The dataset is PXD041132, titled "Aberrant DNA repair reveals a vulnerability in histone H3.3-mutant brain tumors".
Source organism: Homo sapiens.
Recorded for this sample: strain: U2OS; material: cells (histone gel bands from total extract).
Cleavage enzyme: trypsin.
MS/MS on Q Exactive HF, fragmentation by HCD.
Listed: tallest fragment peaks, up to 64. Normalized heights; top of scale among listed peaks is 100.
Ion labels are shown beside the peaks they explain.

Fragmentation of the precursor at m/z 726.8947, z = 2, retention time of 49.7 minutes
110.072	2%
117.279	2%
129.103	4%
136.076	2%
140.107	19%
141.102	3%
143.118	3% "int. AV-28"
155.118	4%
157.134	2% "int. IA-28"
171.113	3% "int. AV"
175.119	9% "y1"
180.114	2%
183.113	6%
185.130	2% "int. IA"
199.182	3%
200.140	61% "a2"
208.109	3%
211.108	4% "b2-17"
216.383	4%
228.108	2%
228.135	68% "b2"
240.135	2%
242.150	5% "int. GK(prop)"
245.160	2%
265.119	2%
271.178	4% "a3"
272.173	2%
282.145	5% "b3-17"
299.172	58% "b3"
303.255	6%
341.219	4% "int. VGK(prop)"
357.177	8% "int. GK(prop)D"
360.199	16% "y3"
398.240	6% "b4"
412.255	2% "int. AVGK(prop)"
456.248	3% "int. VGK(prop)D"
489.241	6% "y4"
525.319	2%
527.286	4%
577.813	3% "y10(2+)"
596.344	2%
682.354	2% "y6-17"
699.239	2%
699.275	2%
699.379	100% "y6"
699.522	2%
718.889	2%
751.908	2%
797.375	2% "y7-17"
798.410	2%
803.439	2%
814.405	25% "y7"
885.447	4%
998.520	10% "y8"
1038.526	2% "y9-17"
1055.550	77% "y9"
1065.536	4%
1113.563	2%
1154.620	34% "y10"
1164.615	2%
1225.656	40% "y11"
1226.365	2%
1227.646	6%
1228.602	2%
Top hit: NIAVGK(prop)DPLEGQR
Match probability: 0.90
Also possible: -
Theoretical neutral mass: 1451.7732 Da
Bond coverage: 9 of 12
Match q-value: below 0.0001
Protein match: AH receptor-interacting protein (AIP, O00170)
Organism: Homo sapiens
Measured neutral mass: 1451.775 Da